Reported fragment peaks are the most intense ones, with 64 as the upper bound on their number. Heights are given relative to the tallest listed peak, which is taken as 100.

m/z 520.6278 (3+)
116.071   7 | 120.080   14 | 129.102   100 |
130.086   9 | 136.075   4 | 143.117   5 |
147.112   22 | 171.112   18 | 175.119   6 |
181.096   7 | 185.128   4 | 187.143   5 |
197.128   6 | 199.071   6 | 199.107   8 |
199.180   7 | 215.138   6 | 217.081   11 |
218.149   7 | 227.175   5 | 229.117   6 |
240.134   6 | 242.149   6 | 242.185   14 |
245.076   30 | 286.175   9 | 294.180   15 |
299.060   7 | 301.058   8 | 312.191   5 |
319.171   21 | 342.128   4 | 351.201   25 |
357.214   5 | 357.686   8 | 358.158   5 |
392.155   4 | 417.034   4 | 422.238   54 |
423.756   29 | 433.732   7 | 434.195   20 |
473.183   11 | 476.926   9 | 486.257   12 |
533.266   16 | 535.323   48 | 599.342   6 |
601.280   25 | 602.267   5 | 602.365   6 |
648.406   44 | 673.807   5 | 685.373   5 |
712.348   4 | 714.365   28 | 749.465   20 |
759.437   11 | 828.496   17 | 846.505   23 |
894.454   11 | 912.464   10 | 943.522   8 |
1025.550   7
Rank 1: IKN(deam)EIDPTLIAGFK
Estimated probability: 98%
Close rivals: none close
Mods: deamidation on N3; Formula: C72H118N16O22; Calculated monoisotopic mass: 1558.8607 Da; Explained intensity: 74%; Precursor neutral mass: 1558.862 Da
Fragment matches:
y1	147.112
y2	294.180
y3	351.201
y4	422.238
y5	535.323
y6	648.406
y8	846.505
y8++	423.756
b2	242.185
b3	357.214
b4	486.257
b5	599.342
b6	714.365
b6++	357.686
b8	912.464
b9	1025.550
y1-H2O	129.102
y1-NH3	130.086
y8-H2O	828.496
y9-H2O	943.522
b8-H2O	894.454
internal PT-CO	171.112
internal PT-H2O	181.096
internal IA	185.128
internal TL-CO	187.143
internal TL-H2O	197.128
internal PT	199.107
internal LI-CO	199.180
internal TL	215.138
internal N(deam)E-CO	217.081
internal LI	227.175
internal ID	229.117
internal IAG	242.149
internal N(deam)E	245.076
internal PTL	312.191
internal N(deam)EI	358.158
internal N(deam)EID	473.183
Imm-F	120.080

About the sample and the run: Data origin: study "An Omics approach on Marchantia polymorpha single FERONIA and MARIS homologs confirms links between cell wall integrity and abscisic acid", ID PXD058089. In terms of species, the sample is from Marchantia polymorpha. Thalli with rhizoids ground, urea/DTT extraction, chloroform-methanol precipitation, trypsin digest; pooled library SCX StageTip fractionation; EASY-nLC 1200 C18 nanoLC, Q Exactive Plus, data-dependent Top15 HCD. Sample details: run type: fraction series; material: thallus with rhizoids; pooled conditions: Tak-1, Tak-2, Mpfer-1, Mpmri-1; extract: strong cation exchange fractionation; fraction: SCX fraction 6. Digestion protease: trypsin. Which instrument and fragmentation? Q Exactive Plus and HCD.